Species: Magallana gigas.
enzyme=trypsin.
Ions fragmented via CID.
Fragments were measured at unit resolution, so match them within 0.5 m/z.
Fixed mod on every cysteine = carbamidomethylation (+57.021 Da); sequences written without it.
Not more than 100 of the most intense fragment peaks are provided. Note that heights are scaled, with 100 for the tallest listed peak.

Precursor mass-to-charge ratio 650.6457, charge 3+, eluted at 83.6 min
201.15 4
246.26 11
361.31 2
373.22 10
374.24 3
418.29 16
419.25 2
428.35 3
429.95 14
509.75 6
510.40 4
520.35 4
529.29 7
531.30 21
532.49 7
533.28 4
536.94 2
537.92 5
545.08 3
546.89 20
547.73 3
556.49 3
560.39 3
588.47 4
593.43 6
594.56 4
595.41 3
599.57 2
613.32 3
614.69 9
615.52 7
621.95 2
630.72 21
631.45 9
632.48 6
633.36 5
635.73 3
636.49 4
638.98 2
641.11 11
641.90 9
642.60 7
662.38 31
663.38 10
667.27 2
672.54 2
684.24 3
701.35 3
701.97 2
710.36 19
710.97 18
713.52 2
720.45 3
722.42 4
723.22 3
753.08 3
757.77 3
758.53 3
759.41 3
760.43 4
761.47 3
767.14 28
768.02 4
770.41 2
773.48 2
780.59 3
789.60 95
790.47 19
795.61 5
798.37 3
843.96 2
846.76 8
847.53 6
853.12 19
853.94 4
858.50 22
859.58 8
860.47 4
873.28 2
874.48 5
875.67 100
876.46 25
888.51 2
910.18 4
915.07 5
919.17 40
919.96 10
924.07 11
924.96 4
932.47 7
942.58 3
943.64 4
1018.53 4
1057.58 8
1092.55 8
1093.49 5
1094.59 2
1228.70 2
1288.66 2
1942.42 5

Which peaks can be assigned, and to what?
y2 +AR 246.26
y3 +D 361.31
y4 +G 418.29
y5 +L 531.30
y6 +M 662.38
y8 +PV 858.50
y8(2+) 429.95
y9 +C 1018.53
y9(2+) 509.75
y11 +PI 1228.70
y11(2+) 614.69
y14(2+) +PDH 789.60
y16(2+) +GD 875.67
y17(2+) +S 919.17
b2 +LS 201.15
b4 +GD 373.22
b7 +PDH 722.42
b9 +PI 932.47
b10 +C 1092.55
b10(2+) 546.89
b12 +PV 1288.66
b13(2+) +M 710.36
b14(2+) +L 767.14
b15(2+) +G 795.61
b16(2+) +D 853.12
b16-H2O(2+) 843.96
b4 iso1 374.24
y4 iso1 419.25
y5 iso1 532.49
y6 iso1 663.38
y8 iso1 859.58
b10 iso1 1093.49

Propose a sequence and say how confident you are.
LSGDPDHPICPVMLGDAR
Chance of being right: 0.99

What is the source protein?
2-amino-3-ketobutyrate coenzyme A ligase, mitochondrial (A0A8W8N4Y9), residues 342 to 359 (shared; other genes: 4).

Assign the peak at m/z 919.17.
m/z: 919.17 | Ion: y17(2+) | Description: the last 17 residues (SGDPDHPICPVMLGDAR), charge 2+

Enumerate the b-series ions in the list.
b2, b4, b7, b9, b10, b12, b13, b14, b15 and b16.